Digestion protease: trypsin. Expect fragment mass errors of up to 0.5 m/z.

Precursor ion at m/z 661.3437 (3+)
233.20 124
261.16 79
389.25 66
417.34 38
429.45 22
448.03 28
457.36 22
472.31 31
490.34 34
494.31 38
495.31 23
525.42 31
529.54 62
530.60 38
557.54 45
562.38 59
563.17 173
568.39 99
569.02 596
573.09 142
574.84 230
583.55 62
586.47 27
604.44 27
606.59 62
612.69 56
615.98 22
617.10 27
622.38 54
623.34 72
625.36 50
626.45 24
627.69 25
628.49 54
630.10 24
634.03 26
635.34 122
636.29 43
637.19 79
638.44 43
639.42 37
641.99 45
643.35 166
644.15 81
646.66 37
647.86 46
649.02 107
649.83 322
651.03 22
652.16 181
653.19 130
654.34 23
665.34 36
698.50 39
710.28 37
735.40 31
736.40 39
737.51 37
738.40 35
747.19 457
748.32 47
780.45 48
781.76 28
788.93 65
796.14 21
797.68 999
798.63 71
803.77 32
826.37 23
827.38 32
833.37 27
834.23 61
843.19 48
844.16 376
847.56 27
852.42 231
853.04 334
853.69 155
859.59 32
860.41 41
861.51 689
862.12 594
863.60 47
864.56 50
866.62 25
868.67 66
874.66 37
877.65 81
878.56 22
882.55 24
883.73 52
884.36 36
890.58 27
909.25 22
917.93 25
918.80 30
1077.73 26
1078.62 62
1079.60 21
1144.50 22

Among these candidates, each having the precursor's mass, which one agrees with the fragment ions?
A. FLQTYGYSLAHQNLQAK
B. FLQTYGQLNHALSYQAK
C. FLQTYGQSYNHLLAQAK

The answer is C, FLQTYGQSYNHLLAQAK. For the b and y ions, the match counts are 16 for A, 17 for B and 21 for C.

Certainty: secure, 99%
Assigned peaks: 233.20 [a2], 261.16 [b2], 389.25 [b3], 417.34 [y4], 490.34 [b4], 573.09 [y10++], 574.84 [y15+++], 635.34 [b5-H2O], 643.35 [y6], 644.15 [y6 isotope], 710.28 [b6], 747.19 [y13++], 780.45 [y7], 797.68 [y14++], 852.42 [y15-H2O++], 861.51 [y15++], 1144.50 [y10]